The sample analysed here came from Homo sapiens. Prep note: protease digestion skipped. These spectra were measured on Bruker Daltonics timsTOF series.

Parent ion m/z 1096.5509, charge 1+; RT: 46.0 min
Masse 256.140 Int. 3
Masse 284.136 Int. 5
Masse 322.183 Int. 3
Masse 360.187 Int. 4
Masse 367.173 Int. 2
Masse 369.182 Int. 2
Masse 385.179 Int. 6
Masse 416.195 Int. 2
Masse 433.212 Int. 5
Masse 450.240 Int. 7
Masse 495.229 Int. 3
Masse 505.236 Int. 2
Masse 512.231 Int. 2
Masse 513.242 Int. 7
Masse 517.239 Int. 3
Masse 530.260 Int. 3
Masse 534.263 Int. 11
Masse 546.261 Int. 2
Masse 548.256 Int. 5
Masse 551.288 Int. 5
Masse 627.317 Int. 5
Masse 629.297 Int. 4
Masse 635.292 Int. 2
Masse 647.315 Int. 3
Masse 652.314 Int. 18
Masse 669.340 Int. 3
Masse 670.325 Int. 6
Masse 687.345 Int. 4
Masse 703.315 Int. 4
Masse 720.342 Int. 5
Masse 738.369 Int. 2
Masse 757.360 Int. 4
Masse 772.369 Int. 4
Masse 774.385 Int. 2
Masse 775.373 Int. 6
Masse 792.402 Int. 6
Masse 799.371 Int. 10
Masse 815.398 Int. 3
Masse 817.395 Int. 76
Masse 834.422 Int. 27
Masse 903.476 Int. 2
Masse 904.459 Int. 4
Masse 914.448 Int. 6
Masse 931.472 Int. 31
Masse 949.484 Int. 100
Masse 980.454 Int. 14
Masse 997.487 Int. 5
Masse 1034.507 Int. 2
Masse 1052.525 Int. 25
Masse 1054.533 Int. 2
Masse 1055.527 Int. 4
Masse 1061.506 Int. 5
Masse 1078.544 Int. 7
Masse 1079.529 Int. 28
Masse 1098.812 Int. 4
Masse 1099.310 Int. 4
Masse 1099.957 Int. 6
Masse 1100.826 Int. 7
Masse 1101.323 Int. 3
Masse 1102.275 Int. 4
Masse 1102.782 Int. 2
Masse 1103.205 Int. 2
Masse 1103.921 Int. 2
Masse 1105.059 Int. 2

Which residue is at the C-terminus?
Phenylalanine, i.e. F.

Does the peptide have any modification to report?
No modifications to list.

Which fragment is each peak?
internal PW-CO (256.140), internal PW (284.136), y2+ (322.183), b3+ (360.187), internal PWT-H2O (367.173), internal PWT (385.179), internal WTQ (416.195), y3+ (450.240), internal PWTQ (513.242), y4-NH3+ (534.263), b4+ (546.261), y4+ (551.288), b5-H2O+ (629.297), b5+ (647.315), internal PWTQR (669.340), y5-NH3+ (720.342), b6-H2O+ (757.360), b6+ (775.373), y6-NH3+ (817.395), y6+ (834.422), a7+ (903.476), b7-NH3+ (914.448), b7+ (931.472), y7-NH3+ (980.454), y7+ (997.487), precursor-H2O+ (1078.544), precursor-NH3+ (1079.529)

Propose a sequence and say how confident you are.
1) VYPWTQRF | 99%